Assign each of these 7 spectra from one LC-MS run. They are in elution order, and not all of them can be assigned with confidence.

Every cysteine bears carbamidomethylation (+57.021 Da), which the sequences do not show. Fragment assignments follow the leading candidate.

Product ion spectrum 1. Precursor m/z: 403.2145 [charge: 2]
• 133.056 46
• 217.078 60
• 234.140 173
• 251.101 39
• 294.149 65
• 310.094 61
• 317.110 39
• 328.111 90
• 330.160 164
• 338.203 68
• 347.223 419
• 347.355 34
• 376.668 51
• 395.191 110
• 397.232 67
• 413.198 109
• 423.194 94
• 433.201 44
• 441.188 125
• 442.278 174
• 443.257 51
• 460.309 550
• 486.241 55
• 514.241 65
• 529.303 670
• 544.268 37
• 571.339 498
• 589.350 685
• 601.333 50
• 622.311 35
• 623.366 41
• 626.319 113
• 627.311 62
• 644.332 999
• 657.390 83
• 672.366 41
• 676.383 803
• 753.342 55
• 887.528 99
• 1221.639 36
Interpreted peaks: none made
Peptide call: no peptide assigned
Neutral mass: 804.414 Da

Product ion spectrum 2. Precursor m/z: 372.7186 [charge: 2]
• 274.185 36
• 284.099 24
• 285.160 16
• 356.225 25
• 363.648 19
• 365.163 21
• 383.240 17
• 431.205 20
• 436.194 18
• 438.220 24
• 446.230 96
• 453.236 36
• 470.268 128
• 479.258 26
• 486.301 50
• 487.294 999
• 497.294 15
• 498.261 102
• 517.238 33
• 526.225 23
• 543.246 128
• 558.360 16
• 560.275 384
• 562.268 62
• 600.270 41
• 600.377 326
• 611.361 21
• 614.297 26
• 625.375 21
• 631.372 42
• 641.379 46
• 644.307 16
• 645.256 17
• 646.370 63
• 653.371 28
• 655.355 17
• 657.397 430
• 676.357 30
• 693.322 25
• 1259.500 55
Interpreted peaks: 274.19: y2, 487.29: y4, 600.38: y5, 657.40: y6, 356.23: y3-NH3, 470.27: y4-NH3
Peptide call: SGLNVVR (60%) / none of these (40%)
Neutral mass: 743.423 Da

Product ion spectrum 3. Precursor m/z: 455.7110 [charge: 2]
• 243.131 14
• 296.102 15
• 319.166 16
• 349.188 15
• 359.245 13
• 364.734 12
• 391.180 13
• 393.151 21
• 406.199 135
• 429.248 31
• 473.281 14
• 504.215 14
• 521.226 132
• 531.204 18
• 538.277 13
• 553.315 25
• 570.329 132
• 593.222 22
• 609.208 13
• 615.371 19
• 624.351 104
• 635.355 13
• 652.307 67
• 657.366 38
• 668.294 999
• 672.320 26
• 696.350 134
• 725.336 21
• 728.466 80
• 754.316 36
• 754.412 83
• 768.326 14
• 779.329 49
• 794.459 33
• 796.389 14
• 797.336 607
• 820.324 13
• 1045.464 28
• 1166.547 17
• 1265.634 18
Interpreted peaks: none made
Peptide call: no peptide assigned
Neutral mass: 909.407 Da

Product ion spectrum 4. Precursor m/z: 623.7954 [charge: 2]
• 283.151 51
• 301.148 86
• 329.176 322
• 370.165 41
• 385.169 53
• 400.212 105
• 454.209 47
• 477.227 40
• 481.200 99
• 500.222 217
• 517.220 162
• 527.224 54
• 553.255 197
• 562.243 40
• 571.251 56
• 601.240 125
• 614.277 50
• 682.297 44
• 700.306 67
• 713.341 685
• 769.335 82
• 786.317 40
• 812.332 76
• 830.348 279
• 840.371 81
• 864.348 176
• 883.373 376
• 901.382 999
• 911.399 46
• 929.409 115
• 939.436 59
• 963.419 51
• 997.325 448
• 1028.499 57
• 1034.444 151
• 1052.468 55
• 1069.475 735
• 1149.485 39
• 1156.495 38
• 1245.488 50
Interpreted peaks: none made
Peptide call: unassigned
Neutral mass: 1245.576 Da

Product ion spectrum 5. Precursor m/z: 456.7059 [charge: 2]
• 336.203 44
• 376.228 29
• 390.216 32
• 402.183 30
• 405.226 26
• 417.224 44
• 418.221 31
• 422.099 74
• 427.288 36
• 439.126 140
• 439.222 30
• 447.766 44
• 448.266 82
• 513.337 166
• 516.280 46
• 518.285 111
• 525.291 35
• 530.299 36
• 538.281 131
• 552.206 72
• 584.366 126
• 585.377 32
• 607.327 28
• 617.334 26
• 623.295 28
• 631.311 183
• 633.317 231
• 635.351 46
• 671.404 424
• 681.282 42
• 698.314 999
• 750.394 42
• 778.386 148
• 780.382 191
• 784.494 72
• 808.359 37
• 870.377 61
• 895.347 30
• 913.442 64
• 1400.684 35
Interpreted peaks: 538.28: y4, 698.31: y5, 681.28: y5-NH3, 439.13: int. CYD
Peptide call: DVCYDIK (40%) / none of these (60%)
Neutral mass: 911.397 Da

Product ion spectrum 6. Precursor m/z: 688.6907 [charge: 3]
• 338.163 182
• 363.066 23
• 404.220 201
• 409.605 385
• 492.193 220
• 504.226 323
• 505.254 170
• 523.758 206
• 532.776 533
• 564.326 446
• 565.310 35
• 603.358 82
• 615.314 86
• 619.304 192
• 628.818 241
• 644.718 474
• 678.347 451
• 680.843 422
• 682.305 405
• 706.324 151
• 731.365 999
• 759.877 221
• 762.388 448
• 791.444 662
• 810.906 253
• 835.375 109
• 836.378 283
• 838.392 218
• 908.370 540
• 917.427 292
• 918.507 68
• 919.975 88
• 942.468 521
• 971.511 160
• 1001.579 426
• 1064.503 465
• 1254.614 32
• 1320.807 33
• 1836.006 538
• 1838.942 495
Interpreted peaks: none made
Peptide call: no peptide assigned
Neutral mass: 2063.050 Da

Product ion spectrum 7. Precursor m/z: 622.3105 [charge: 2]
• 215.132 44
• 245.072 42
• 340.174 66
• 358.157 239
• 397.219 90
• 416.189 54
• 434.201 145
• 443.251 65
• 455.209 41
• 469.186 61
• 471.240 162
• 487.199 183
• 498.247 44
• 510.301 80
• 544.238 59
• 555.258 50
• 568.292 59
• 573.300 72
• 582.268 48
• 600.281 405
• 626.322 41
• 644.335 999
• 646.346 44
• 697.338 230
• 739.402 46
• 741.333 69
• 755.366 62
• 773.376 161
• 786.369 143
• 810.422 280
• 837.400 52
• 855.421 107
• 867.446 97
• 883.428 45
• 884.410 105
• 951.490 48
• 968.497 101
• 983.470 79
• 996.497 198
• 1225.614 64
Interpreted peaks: none made
Peptide call: none found
Neutral mass: 1242.606 Da

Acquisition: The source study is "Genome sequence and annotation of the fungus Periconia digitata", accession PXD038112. The sample was prepared from Periconia digitata. Conditions of this sample: strain: Y3 (CNCM I-4278); material: mycelium. Digestion of the proteins employed trypsin. What were the spectra measured on? timsTOF Pro.